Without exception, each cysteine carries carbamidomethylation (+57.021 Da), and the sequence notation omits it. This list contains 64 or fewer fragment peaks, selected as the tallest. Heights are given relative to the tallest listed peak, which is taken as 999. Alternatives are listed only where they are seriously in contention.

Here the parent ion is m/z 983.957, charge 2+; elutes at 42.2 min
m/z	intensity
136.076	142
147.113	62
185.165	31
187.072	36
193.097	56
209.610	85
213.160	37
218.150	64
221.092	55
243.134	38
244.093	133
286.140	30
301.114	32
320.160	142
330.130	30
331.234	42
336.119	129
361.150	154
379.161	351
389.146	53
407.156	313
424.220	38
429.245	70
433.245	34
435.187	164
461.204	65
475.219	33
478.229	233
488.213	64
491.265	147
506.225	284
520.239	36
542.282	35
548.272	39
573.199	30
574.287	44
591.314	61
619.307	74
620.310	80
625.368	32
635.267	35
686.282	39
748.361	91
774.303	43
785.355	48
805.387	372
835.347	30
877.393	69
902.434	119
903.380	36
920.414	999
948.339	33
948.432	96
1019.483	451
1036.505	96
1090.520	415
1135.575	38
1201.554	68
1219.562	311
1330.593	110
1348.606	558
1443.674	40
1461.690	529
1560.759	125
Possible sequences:
1. ADGYVIEEAVN(deam)GQECLAK	confident
Modifications: deamidation on N11
Formula: C83H131N21O32S
Theoretical neutral mass: 1965.8990 Da
Matched intensity: 79%
Backbone bonds with an ion: 14 of 17
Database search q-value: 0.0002
Protein's organism: Synechocystis sp.
Precursor neutral mass: 1965.899 Da
Assignments: 920.414: y8, 1348.606: y12, 1461.690: y13, 1019.483: y9, 1090.520: y10, 805.387: y7, 379.161: a4, 407.156: b4, 506.225: b5, 478.229: a5, 435.187: DGYV internal, 491.265: y4, 136.076: imm Y, 320.160: GYV internal, 244.093: b3, 336.119: DGY internal, 1560.759: y14, 948.432: b9, 620.310: y5, 619.307: b6, 877.393: b8, 488.213: b5-H2O, 218.150: y2, 147.113: y1, 591.314: a6, 193.097: GY-CO internal, 221.092: GY internal, 389.146: b4-H2O, 331.234: y3, 1443.674: y13-H2O, 243.134: IE internal, 213.160: VI internal, 903.380: y8-NH3, 187.072: b2, 433.245: GYVI internal, 301.114: N(deam)GQ internal, 185.165: VI-CO internal, 330.130: EEA internal, 286.140: AVN(deam) internal

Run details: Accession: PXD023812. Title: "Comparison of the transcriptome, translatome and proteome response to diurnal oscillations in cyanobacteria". The material is from Synechocystis sp. PCC 6803 substr. GT-I. Enzymatic digestion was performed using trypsin. Run on Q Exactive HF, fragmented with HCD.